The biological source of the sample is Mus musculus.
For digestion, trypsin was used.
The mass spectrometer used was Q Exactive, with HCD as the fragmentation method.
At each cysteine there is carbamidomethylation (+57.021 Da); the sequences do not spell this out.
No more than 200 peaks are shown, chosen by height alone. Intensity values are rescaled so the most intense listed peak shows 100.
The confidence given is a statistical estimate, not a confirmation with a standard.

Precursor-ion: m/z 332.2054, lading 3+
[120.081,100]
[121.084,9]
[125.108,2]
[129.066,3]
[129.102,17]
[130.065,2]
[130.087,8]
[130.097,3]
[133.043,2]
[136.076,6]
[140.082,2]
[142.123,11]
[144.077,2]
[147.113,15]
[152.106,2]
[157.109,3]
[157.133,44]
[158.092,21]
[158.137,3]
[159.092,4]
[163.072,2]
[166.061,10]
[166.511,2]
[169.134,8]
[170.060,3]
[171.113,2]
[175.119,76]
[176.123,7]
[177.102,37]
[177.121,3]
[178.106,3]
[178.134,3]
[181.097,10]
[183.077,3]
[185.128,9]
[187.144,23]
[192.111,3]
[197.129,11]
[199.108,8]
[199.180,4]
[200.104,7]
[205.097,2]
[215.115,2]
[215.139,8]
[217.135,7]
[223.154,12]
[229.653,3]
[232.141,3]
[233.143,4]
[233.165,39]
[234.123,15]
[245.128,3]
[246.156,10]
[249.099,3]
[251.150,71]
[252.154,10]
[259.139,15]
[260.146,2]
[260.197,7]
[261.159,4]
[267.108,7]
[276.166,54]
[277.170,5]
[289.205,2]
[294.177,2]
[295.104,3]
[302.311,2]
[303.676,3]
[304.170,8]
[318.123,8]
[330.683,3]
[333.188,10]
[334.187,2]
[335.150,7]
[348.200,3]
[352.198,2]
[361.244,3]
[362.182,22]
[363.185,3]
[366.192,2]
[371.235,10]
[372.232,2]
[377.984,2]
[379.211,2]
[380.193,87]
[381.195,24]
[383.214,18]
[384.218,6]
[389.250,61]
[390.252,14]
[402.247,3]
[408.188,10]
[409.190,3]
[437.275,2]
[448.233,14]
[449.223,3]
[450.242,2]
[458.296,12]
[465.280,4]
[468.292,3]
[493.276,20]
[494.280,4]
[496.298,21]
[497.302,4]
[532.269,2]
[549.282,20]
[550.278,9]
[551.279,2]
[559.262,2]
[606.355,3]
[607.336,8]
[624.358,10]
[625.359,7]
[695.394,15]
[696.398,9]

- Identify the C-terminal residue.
  R, arginine.

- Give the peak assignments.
  y1 +R at 175.119 | y2 +T at 276.166 | y3 +I at 389.250 | b2 +LH at 251.150 | b3 +E at 380.193 | b4 +L at 493.276 | b5 +I at 606.355 | y1-H2O at 157.109 | y1-NH3 at 158.092 | y2-NH3 at 259.139 | b3-H2O at 362.182 | a2 at 223.154 | a3 at 352.198 | a4 at 465.280 | y1 iso1 at 176.123 | b2 iso1 at 252.154 | y2 iso1 at 277.170 | b3-H2O iso1 at 363.185 | b3 iso1 at 381.195 | y3 iso1 at 390.252 | b4 iso1 at 494.280

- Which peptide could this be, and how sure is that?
  LHELIITR, probability 99%

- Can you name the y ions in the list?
  y1, y2 and y3.